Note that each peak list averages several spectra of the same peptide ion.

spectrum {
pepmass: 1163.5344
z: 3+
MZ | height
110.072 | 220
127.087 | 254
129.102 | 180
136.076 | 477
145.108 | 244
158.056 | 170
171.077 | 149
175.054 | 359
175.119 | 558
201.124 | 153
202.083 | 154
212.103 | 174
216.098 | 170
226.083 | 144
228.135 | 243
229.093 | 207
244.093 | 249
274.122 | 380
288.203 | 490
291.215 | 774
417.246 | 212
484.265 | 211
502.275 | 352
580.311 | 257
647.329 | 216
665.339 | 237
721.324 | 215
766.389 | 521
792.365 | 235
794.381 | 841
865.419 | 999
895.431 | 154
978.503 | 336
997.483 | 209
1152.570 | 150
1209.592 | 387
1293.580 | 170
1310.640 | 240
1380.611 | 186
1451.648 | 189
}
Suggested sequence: [iTRAQ4plex]-VNGSYEALSGGSTSEGFEDFTGGVTEWYELR
Match probability: 0.90
Not ruled out: none close
Modifications: an iTRAQ 4-plex tag on the N-terminus | Calculated monoisotopic mass: 3487.5814 Da | Order taken from the database: V1-S4, S9-F20, G23-T25
Annotated peaks:
imm. Y	136.076
whole tag	145.108
y1	175.119
internal LS	201.124
internal SGG	202.083
internal TGG	216.098
y2	288.203
y3	417.246
b4-H2O	484.265
b4	502.275
y4	580.311
b5-H2O	647.329
b5	665.339
y5	766.389
b6	794.381
b7	865.419
y6	895.431
b8	978.503
y9	1152.570
y10	1209.592
y11	1310.640

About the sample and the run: The sample is from Plasmodium falciparum. Dissociation method: HCD.